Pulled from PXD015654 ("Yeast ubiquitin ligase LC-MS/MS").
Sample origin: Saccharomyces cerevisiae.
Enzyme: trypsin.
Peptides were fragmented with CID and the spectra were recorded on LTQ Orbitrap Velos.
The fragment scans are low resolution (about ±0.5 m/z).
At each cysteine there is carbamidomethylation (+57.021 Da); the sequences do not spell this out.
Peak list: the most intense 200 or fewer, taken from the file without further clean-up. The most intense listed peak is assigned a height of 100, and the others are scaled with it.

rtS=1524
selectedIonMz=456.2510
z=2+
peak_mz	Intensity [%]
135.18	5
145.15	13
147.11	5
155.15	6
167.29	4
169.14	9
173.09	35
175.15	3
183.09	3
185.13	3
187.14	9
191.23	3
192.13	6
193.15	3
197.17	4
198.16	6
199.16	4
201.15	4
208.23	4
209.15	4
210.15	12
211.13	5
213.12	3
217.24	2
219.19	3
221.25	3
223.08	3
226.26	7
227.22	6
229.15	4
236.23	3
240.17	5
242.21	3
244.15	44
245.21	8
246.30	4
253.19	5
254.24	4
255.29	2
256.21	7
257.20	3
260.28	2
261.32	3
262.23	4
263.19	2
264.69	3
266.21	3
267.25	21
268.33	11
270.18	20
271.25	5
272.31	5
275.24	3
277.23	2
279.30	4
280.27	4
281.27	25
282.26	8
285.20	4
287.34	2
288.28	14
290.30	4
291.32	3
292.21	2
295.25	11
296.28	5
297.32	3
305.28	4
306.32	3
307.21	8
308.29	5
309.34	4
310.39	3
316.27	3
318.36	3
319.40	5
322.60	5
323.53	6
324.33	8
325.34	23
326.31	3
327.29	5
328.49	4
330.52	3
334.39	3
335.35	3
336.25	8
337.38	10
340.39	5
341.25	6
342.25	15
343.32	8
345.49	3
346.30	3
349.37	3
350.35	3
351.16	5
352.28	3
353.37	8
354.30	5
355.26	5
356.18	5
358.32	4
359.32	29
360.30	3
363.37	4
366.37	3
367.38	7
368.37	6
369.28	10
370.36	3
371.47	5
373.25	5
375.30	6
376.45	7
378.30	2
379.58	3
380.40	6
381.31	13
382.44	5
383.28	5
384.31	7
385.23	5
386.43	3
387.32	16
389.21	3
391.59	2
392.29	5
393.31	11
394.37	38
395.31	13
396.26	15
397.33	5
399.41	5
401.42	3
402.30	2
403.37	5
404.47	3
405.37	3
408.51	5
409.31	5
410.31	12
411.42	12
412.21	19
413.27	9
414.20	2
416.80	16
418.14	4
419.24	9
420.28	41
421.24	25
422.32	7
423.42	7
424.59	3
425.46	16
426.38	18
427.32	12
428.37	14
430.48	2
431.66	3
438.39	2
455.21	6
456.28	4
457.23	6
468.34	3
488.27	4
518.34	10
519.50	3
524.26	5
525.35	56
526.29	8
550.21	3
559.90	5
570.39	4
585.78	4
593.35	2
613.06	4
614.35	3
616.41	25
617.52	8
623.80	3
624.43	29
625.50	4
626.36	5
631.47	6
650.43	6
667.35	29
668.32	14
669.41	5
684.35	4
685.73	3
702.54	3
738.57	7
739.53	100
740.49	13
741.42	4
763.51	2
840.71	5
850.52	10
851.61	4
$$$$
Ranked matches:
1. ATDVMLAGK[+6.0201] | 0.99
Molecular formula: C32[13C]6H68N10O13S | Theoretical neutral mass: 910.4889 Da | Backbone bonds with an ion: 6 of 8 | Protein match: Adenosylhomocysteinase (SAH1, P39954) | Protein positions: 209-217 | Measured neutral mass: 910.487 Da
Peak labels: a2 at 145.15, b2-18 at 155.15, b2 at 173.09, y2 at 210.15, b3-18 at 270.18, y3 at 281.27, b3 at 288.28, b4-18 at 369.28, b4-18 M+1 at 370.36, b4 at 387.32, y4 at 394.37, y4 M+1 at 395.31, b5 at 518.34, b5 M+1 at 519.50, y5 at 525.35, y5 M+1 at 526.29, y6 at 624.43, y6 M+1 at 625.50, y7 at 739.53, y7 M+1 at 740.49